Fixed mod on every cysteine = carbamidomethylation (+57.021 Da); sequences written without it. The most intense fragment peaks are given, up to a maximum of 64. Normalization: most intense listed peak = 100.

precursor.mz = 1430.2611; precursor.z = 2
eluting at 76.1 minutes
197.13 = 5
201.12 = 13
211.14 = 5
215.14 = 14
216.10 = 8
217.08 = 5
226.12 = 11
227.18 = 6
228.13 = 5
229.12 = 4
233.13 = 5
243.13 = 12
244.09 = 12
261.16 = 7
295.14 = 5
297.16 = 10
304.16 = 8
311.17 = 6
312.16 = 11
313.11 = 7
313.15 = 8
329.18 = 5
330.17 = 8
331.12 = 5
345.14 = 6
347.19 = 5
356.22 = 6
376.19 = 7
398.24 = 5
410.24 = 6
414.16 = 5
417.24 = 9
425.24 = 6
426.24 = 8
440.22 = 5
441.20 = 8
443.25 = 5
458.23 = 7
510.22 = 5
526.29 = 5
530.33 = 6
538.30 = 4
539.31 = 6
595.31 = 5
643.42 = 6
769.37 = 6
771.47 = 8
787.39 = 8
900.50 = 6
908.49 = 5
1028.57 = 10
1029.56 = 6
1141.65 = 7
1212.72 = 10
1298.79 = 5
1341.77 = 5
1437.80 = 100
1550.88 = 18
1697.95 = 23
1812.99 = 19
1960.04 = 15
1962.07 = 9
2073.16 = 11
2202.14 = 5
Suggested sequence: LTDQSLELFDFLPQAIQEQLLLER (99%)
Modified residues: none; Formula: C130H207N31O41; Calculated mass: 2858.5066 Da; Precursor mass error: +0.4 ppm; Bond coverage: 17 of 23; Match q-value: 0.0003; Order taken from the database: L1-T2, S5-E7, L8-F9, P13-Q14, E23-R24
Peak labels: 304.16 is y(2) +ER; 417.24 is y(3) +L; 530.33 is y(4) +L; 643.42 is y(5) +L; 771.47 is y(6) +Q; 900.50 is y(7) +E; 1028.57 is y(8) +Q; 1141.65 is y(9) +I; 1212.72 is y(10) +A; 1437.80 is y(12) +PQ; 1550.88 is y(13) +L; 1697.95 is y(14) +F; 1812.99 is y(15) +D; 2073.16 is y(17) +LF; 215.14 is b(2) +LT; 330.17 is b(3) +D; 458.23 is b(4) +Q; 787.39 is b(7) +SLE; 1960.04 is b(17); 197.13 is b(2)-H2O; 312.16 is b(3)-H2O; 440.22 is b(4)-H2O; 441.20 is b(4)-NH3; 769.37 is b(7)-H2O; 201.12 is internal SL; 211.14 is internal LP; 216.10 is internal QS; 217.08 is internal TD; 226.12 is internal PQ; 227.18 is internal LL; 243.13 is internal LE; 244.09 is internal DQ; 261.16 is internal LF; 297.16 is internal PQA; 311.17 is internal QSL-H2O; 313.11 is internal DQS-H2O; 329.18 is internal QSL; 331.12 is internal DQS; 345.14 is internal TDQ; 356.22 is internal LEL; 376.19 is internal LFD; 410.24 is internal LPQA; 443.25 is internal SLEL; 538.30 is internal PQAIQ

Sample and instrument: Digest: trypsin. Peptides were fragmented with HCD.